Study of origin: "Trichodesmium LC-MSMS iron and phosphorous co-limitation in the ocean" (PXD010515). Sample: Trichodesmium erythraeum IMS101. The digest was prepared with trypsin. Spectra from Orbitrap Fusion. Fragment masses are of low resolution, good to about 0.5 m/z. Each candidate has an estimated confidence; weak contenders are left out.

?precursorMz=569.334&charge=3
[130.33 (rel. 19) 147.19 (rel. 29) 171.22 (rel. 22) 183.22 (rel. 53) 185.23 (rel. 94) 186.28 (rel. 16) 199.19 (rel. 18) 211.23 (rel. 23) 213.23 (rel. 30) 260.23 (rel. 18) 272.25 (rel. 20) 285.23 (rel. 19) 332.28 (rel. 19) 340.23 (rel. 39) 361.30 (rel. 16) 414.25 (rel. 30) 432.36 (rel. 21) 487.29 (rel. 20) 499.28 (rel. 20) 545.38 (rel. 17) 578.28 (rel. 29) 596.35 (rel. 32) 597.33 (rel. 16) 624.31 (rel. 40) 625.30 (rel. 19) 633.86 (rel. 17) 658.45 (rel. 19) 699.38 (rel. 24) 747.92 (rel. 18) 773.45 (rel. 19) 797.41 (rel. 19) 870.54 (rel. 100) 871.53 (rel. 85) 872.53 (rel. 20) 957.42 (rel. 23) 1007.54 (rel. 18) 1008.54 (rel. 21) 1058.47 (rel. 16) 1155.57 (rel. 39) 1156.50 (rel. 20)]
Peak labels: 147.19 y1, 260.23 y2, 361.30 y3, 432.36 y4, 545.38 y5, 658.45 y6, 773.45 y7, 870.54 y8, 1007.54 y9, 578.28 y10(2+), 747.92 y13(2+), 213.23 b2, 414.25 y4-H2O, 185.23 a2, 699.38 b6 or y12(2+)
Top candidate: VIPIEFHPDILATLK
Est. probability: 0.99
Mods: none
Explained intensity: 42%
Bond coverage: 11 of 14
Source protein: Methyltransferase FkbM family (Tery_1251, Q116H8)
Species: Trichodesmium erythraeum
Order not fixed by the main ion series: V1-I2, P3-E5